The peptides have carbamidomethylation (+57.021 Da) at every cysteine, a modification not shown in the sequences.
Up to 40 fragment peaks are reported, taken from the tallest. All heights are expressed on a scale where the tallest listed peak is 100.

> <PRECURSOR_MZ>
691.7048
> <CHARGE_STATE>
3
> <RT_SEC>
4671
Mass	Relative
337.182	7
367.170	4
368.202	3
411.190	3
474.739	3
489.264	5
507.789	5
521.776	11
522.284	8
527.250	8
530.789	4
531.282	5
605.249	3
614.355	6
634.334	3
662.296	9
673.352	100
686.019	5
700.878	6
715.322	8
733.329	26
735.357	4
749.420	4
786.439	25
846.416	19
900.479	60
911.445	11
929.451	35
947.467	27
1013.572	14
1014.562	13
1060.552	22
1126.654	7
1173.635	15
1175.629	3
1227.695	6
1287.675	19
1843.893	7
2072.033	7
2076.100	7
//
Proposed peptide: KCPFEAITIINLPSNLDK
Estimated confidence: 99%
Alternatives: none close
PTMs: only the fixed ones | Formula: C93H153N23O28S | Error: -2.4 ppm | Matched intensity: 83% | Bonds covered: 10 of 17 | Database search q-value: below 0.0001 | Order not fixed by the main ion series: K1-E5, N15-K18
Annotation: 337.182 = y6 2+ | 367.170 = b6 2+ | 489.264 = y4 | 521.776 = b9-H2O 2+ | 527.250 = int PSNLD | 614.355 = y11 2+ | 662.296 = b5 | 673.352 = y6 | 686.019 = precursor-NH3 3+ | 700.878 = b12 2+ | 715.322 = b6-H2O | 733.329 = b6 | 749.420 = b13 2+ | 786.439 = y7 | 846.416 = b7 | 900.479 = y8 | 929.451 = b8-H2O | 947.467 = b8 | 1013.572 = y9 | 1060.552 = b9 | 1126.654 = y10 | 1173.635 = b10 | 1227.695 = y11 | 1287.675 = b11

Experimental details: The origin of the sample is Adineta vaga. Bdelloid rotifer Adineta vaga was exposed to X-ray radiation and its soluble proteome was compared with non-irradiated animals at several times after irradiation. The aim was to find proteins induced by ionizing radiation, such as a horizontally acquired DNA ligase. Experimental condition: material: whole animal soluble protein extract. Proteins were proteolysed with trypsin. Instrument for these spectra: timsTOF Pro.